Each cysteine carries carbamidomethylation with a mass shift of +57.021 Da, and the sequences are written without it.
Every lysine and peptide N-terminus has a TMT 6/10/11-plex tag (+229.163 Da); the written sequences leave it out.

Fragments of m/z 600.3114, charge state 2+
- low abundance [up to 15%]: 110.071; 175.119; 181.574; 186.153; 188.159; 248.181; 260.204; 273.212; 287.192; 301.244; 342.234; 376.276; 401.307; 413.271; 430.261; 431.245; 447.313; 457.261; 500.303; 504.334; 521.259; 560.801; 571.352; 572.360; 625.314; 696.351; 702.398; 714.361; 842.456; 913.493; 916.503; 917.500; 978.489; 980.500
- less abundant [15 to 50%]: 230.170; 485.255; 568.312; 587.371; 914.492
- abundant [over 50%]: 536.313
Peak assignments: 376.28 -> y1, 447.31 -> y2, 504.33 -> y3, 287.19 -> b1, 587.37 -> y4-CH4SO, 702.40 -> y5-CH4SO, 485.26 -> b3-CH4SO, 521.26 -> a3, 568.31 -> parent-CH4SO++, 230.17 -> whole tag
Call: GM[Oxidation]DM[Oxidation]GAK
Est. probability: 0.90
Mods: oxidation on M2 and oxidation on M4
Molecular formula: C43[13C]8H88N10[15N]2O16S2
Calculated mass: 1198.6092 Da
Protein's organism: Mus musculus
Stretches of unproven order: M2-M4

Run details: The origin of the sample is Mus musculus. Conditions of this sample: strain: C57BL/6J background; material: hippocampus; time: postnatal day 20; extract: total proteome (phospho-enrichment flow-through), high-pH reversed-phase fraction; tmt mix: 5 control and 5 Ndr1/2 double knockout hippocampi; fraction: high-pH fraction 4. Digestion enzyme: trypsin. These are HCD spectra acquired on Orbitrap Eclipse.